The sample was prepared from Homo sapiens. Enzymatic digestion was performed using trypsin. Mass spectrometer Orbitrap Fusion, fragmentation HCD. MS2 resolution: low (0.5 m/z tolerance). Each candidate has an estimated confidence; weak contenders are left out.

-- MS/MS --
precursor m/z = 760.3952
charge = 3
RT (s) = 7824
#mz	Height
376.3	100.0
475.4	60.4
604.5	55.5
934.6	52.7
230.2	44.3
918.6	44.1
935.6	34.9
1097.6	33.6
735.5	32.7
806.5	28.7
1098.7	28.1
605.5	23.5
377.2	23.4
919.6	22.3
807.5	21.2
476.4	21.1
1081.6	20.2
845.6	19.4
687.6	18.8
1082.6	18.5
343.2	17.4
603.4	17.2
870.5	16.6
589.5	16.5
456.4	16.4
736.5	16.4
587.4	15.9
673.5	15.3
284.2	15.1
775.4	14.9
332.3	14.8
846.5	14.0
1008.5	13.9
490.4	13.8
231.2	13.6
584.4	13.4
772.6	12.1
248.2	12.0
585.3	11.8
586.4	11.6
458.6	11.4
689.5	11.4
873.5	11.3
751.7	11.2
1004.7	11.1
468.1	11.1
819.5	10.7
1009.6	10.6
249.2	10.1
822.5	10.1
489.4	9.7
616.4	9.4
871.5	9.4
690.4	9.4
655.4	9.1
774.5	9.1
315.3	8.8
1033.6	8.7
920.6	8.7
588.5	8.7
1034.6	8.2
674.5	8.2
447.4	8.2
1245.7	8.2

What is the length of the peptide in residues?
Length: 15 residues.

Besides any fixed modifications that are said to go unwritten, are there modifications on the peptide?
Yes: a TMT 6/10/11-plex tag on the N-terminus, oxidation on M3 and a TMT 6/10/11-plex tag on K15.

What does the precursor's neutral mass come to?
2278.164 Da, which is the difference m/z − 1.00728 multiplied by 3.

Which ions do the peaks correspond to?
376.3 [y1], 475.4 [y2], 604.5 [y3], 934.6 [y6], 935.6 [y6 isotope], 1097.6 [b7], 735.5 [y4], 806.5 [y5], 1098.7 [b7 isotope], 605.5 [y3 isotope], 377.2 [y1 isotope], 476.4 [y2 isotope], 343.2 [b1], 603.4 [b3], 456.4 [b2], 736.5 [y4 isotope], 587.4 [y3-NH3], 673.5 [b9^2+ or y9^2+], 819.5 [b5], 315.3 [a1]

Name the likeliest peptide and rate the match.
(tmt)-LLM(ox)SEDYFTQAMEVK(tmt)
Probability correct: 0.95

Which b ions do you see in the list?
b1, b2, b3, b5 and b7.

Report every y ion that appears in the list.
y1, y2, y3, y4, y5 and y6.

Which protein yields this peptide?
Leucine-rich PPR motif-containing protein, mitochondrial (LRPPRC, P42704), residues 1076 to 1090.

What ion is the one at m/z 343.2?
The ion b1 accounts for m/z 343.2: the first residue (L), charge 1+.